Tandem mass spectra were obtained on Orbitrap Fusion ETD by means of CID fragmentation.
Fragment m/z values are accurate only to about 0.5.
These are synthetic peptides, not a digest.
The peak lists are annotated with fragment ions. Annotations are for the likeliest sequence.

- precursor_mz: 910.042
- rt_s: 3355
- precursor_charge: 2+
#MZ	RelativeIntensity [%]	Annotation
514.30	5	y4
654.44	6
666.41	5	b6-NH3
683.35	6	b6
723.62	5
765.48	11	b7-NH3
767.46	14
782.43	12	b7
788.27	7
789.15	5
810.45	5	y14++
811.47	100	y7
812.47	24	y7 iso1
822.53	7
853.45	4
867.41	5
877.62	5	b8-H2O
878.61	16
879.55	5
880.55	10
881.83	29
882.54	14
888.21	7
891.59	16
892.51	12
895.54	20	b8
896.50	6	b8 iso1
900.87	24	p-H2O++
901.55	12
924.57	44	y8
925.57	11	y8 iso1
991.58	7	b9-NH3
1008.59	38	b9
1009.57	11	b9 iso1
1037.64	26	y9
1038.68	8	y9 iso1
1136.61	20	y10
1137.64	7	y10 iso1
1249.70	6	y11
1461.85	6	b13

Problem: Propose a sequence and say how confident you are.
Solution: QALQEIVILPSLRPEL
Estimated confidence: 99%
Next best: none found

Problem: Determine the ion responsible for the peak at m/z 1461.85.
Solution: The ion b13 accounts for m/z 1461.85: the first 13 residues (QALQEIVILPSLR), charge 1+.

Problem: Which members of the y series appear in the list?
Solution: y4, y7, y8, y9, y10, y11 and y14.